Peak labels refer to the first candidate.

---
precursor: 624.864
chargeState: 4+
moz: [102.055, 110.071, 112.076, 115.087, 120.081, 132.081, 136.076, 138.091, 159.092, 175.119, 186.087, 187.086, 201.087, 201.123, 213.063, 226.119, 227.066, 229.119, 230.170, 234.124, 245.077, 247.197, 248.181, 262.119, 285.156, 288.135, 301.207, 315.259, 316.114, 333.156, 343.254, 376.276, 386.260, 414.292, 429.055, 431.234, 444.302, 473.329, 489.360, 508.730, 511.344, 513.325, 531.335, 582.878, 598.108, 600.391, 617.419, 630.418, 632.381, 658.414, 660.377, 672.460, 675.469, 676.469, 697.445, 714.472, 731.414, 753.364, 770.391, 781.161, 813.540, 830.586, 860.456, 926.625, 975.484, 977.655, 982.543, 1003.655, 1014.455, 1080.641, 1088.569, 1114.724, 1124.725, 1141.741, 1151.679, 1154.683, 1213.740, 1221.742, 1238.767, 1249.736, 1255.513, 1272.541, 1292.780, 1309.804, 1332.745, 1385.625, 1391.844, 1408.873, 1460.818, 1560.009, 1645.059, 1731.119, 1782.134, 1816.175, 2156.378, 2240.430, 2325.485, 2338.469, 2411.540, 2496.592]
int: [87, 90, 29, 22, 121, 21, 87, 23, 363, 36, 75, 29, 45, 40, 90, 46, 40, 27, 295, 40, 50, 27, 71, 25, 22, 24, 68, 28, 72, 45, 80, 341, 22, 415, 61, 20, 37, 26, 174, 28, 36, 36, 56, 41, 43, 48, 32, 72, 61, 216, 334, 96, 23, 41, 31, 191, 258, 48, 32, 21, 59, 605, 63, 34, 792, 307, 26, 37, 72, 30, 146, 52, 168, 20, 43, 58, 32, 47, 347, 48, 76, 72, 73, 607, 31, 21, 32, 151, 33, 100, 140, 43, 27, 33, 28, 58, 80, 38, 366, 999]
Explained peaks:
376.276	y(1) +K[+229.1629]
830.586	y(3) +PK[+229.1629]
977.655	y(4) +F
1124.725	y(5) +F
1238.767	y(6) +N
1309.804	y(7) +A
1408.873	y(8) +V
343.254	b(1) +[+229.1629]-I
444.302	b(2) +T
531.335	b(3) +S
660.377	b(4) +E
731.414	b(5) +A
860.456	b(6) +E
975.484	b(7) +D
1088.569	b(8) +L
1221.742	y(6)-NH3
1292.780	y(7)-NH3
1391.844	y(8)-NH3
513.325	b(3)-H2O
315.259	a(1)
632.381	a(4)
186.087	AN internal
201.087	EA internal
201.123	DL-CO internal
227.066	ED-H2O internal
229.119	DL internal
234.124	NF-CO internal
245.077	ED internal
262.119	NF internal
285.156	VAN internal
316.114	AED internal
333.156	ANF internal
102.055	imm(E)
120.081	imm(F)
230.170	whole tag
Peptide matches:
1) [+229.1629]-ITSEAEDLVANFFPK[+229.1629]K[+229.1629] (very strong, 99%)
Molecular formula: C107[13C]12H189N22[15N]3O32 | Theoretical neutral mass: 2495.4244 Da | Explained intensity: 51% | Bond coverage: 14 of 15 | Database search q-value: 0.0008 | Protein match: Proteasome activator complex subunit 3 (PSME3, P61289) | Residues: 22-37 | Organism: Homo sapiens

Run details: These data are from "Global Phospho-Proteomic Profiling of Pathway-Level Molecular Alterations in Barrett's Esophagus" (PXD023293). Sampled organism(s): Homo sapiens. Sample details: material: esophageal biopsy; multiplexed: Barrett's esophagus, paired adjacent normal and non-Barrett's control biopsies. The sample was digested using trypsin. Measured on Q Exactive HF-X. Processing: isotope clusters collapsed and converted to charge 1; other peaks left as measured.